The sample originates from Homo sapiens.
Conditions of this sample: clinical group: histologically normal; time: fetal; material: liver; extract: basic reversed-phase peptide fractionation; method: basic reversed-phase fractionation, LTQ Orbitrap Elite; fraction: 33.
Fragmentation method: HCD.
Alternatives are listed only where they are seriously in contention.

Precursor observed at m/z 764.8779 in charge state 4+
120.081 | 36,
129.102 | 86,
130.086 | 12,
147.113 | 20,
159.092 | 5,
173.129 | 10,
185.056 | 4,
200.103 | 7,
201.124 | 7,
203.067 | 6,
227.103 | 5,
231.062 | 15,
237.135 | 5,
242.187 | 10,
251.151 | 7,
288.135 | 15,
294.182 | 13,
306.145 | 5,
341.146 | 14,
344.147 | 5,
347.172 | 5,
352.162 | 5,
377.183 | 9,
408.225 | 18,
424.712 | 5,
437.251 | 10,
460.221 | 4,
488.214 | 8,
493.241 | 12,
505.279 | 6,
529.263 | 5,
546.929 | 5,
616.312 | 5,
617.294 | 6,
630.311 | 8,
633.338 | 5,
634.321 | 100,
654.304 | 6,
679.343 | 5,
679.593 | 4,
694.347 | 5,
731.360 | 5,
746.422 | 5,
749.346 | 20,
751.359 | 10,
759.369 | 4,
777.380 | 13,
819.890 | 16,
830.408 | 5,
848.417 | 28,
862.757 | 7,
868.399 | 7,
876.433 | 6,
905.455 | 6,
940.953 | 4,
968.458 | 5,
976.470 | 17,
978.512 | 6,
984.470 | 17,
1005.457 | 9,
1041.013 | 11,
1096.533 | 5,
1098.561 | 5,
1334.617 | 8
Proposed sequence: DDLKGTFAQLSELHC(+57.02)DKLHVDPENFK
Probability correct: 0.99
Modifications: carbamidomethylation on C15
Precursor mass error: +3.8 ppm
Share of listed intensity explained: 86%
Backbone bonds with an ion: 19 of 25
Peak assignments: y1 +K = 147.113, y2 +F = 294.182, y3 +N = 408.225, y5 +PE = 634.321, y6 +D = 749.346, y8++ +HV = 493.241, y9 +L = 1098.561, y12++ +C(+57.02)DK = 751.359, y13++ +H = 819.890, y13+++ = 546.929, y14++ +L = 876.433, y15++ +E = 940.953, y16++ +S = 984.470, y17++ +L = 1041.013, y17+++ = 694.347, b2 +DD = 231.062, b3 +L = 344.147, b5 +KG = 529.263, b6 +T = 630.311, b7 +F = 777.380, b8 +A = 848.417, b8++ = 424.712, b9 +Q = 976.470, y1-H2O = 129.102, y1-NH3 = 130.086, y5-H2O = 616.312, y5-NH3 = 617.294, y8-NH3 = 968.458, b7-H2O = 759.369, b8-H2O = 830.408, b19-NH3++ = 1096.533, a2 = 203.067, int. LS-CO = 173.129, int. AQ = 200.103, int. LS = 201.124, int. PE = 227.103, int. HV = 237.135, int. LK = 242.187, int. LH = 251.151, int. GTF-H2O = 288.135, int. GTF = 306.145, int. PEN = 341.146, int. FAQ = 347.172, int. HVD = 352.162, int. GTFA = 377.183, int. PENF = 488.214, immonium F = 120.081